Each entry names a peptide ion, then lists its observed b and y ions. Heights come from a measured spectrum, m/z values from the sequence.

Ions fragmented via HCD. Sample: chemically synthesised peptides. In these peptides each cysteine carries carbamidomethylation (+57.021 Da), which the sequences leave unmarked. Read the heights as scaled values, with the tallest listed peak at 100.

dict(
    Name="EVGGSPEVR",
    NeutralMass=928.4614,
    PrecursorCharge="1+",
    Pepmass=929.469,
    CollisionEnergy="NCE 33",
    mass_to_charge=np.array([175.119, 229.118, 274.187, 430.193, 500.283, 527.246, 587.315, 644.336, 656.289, 701.358, 800.426]),
    intensity=np.array([84, 5, 100, 6, 34, 5, 8, 7, 13, 9, 59]),
    ann=["y1", "b2", "y2", "b5", "y4", "b6", "y5", "y6", "b7", "y7", "y8"]
)

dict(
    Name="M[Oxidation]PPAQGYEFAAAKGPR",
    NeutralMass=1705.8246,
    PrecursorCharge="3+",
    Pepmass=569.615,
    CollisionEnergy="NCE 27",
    mass_to_charge=np.array([175.119, 245.095, 264.666, 272.172, 300.185, 329.193, 335.703, 342.148, 409.238, 413.185, 457.288, 473.759, 528.325, 541.244, 555.291, 583.801, 598.265, 599.362, 647.831, 670.399, 683.349, 731.875, 780.402, 817.468, 890.371, 946.510, 1037.440, 1166.595]),
    intensity=np.array([13, 39, 6, 11, 19, 52, 14, 9, 22, 6, 32, 8, 37, 11, 12, 30, 9, 63, 30, 38, 20, 100, 14, 29, 23, 9, 5, 8]),
    ann=["y1", "b2", "y5^2+", "y2", "y6^2+", "y3", "y7^2+", "b3", "y8^2+", "b4", "y4", "y9^2+", "y5", "b5", "y10^2+", "y11^2+", "b6", "y6", "y12^2+", "y7", "y13^2+", "y14^2+", "y15^2+", "y8", "b8", "y9", "b9", "y11"]
)

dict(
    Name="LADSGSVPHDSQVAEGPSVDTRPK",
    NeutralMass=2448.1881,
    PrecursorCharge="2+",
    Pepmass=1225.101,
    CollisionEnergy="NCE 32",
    mass_to_charge=np.array([300.155, 501.314, 531.241, 616.341, 630.309, 899.495, 910.450, 956.516, 979.448, 1075.527, 1085.559, 1156.596, 1194.539, 1255.664, 1293.607, 1364.644, 1470.755, 1493.687, 1585.782, 1819.893, 1948.888]),
    intensity=np.array([5, 79, 7, 6, 10, 10, 100, 44, 7, 18, 15, 27, 9, 9, 10, 6, 17, 10, 10, 49, 9]),
    ann=["b3", "y4", "b6", "y5", "b7", "y8", "y17^2+", "y9", "b10", "y21^2+", "y10", "y11", "b12", "y12", "b13", "b14", "y14", "b15", "y15", "y17", "b20"]
)

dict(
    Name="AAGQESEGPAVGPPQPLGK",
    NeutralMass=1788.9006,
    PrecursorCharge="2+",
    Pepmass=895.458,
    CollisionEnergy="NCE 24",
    mass_to_charge=np.array([143.081, 147.113, 200.103, 204.134, 317.218, 328.162, 414.271, 457.204, 542.330, 544.236, 639.382, 673.279, 730.300, 731.880, 736.435, 793.457, 795.910, 824.420, 827.353, 859.939, 892.525, 898.390, 963.562, 997.458, 1054.480, 1060.615, 1117.636, 1151.533, 1246.679, 1333.711, 1376.644, 1462.754, 1586.781, 1643.802]),
    intensity=np.array([3, 3, 1, 16, 1, 9, 56, 13, 1, 5, 5, 13, 11, 2, 34, 100, 2, 8, 1, 1, 14, 10, 2, 39, 11, 23, 33, 1, 9, 15, 10, 7, 3, 1]),
    ann=["b2", "y1", "b3", "y2", "y3", "b4", "y4", "b5", "y5", "b6", "y6", "b7", "b8", "y15^2+", "y7", "y8", "y16^2+", "y17^2+", "b9", "y18^2+", "y9", "b10", "y10", "b11", "b12", "y11", "y12", "b13", "y13", "y14", "b15", "y15", "b17", "b18"]
)

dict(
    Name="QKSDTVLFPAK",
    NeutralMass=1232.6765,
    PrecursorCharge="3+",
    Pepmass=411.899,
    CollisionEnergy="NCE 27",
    mass_to_charge=np.array([147.113, 158.105, 218.150, 231.639, 280.637, 315.203, 462.271, 560.267, 575.355, 659.336, 772.420]),
    intensity=np.array([29, 1, 8, 1, 1, 100, 45, 11, 46, 11, 2]),
    ann=["y1", "y3^2+", "y2", "y4^2+", "b5^2+", "y3", "y4", "b5", "y5", "b6", "b7"]
)

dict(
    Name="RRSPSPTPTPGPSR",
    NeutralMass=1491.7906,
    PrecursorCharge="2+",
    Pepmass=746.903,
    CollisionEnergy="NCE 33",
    mass_to_charge=np.array([175.119, 313.210, 513.278, 659.847, 668.852, 711.378, 1093.564, 1180.596]),
    intensity=np.array([17, 6, 4, 5, 100, 3, 6, 7]),
    ann=["y1", "b2", "y5", "b13^2+", "y13^2+", "y7", "y11", "y12"]
)

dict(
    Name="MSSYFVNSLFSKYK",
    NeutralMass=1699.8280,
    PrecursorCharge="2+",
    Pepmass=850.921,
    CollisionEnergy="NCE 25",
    mass_to_charge=np.array([147.113, 219.080, 306.112, 310.176, 438.271, 469.175, 525.303, 543.303, 616.244, 616.837, 672.372, 698.369, 715.312, 741.885, 785.401, 829.355, 872.488, 916.387, 986.531, 1029.471, 1085.599, 1176.539, 1232.667, 1263.571, 1391.666, 1395.731, 1482.763, 1554.730, 1569.795]),
    intensity=np.array([13, 19, 17, 30, 13, 15, 29, 4, 17, 18, 25, 36, 11, 87, 44, 4, 33, 4, 100, 3, 89, 3, 84, 2, 4, 17, 15, 10, 10]),
    ann=["y1", "b2", "b3", "y2", "y3", "b4", "y4", "y9^2+", "b5", "y10^2+", "y5", "y11^2+", "b6", "y12^2+", "y13^2+", "b7", "y7", "b8", "y8", "b9", "y9", "b10", "y10", "b11", "b12", "y11", "y12", "b13", "y13"]
)